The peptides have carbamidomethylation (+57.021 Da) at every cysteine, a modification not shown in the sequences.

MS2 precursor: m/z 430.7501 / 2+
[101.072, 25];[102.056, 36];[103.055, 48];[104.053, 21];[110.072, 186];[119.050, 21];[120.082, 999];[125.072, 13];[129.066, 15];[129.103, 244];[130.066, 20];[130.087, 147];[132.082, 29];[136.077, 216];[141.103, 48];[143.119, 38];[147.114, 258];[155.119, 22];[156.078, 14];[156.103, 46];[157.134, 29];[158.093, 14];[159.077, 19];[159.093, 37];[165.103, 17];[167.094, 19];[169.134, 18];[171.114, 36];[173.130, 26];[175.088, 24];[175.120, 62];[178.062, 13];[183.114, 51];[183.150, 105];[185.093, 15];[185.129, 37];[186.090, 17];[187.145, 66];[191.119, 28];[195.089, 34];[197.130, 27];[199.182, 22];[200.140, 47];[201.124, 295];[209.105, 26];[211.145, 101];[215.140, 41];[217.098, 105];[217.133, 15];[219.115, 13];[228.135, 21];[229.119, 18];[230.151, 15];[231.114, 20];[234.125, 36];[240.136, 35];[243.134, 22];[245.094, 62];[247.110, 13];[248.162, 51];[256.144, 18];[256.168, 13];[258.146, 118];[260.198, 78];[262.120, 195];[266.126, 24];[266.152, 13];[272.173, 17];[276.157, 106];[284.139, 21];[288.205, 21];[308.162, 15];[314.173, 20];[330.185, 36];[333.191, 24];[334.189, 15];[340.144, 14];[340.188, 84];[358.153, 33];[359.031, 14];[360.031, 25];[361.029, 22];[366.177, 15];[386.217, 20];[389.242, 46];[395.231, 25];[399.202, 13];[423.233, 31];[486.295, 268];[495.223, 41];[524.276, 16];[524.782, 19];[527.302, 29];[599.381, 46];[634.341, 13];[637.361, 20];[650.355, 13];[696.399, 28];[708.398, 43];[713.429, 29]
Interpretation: FNIPLEK - 0.99
PTMs: none | Calculated monoisotopic mass: 859.4804 Da | Intensity explained: 53% | Protein: Acyl-protein thioesterase 1 (CAALFM_C502400WA, Q5AGD1) | Protein positions: 108-114 | Neutral mass: 859.486 Da
Peaks accounted for:
mz,ion
102.06,Imm-E
120.08,Imm-F
129.10,y1-H2O+
130.09,y1-NH3+
147.11,y1+
183.15,internal-IP-CO
200.14,internal-NI-CO
211.15,internal-IP
215.14,internal-LE-CO
228.14,internal-NI
234.13,a2+
243.13,internal-LE
245.09,b2-NH3+
258.15,y2-H2O+
262.12,b2+
276.16,y2+
340.19,internal-PLE
389.24,y3+
486.30,y4+
599.38,y5+
696.40,y6-NH3+
713.43,y6+

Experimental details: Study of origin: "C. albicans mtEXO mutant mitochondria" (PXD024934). The sample was obtained from Candida albicans. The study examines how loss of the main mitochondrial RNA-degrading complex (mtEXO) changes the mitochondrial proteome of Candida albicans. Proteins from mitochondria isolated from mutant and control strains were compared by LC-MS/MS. Sample details: material: isolated mitochondria; extract: FASP trypsin digest. Digestion was done with trypsin. Instrument used: LTQ Orbitrap Elite. Fragmentation used: HCD.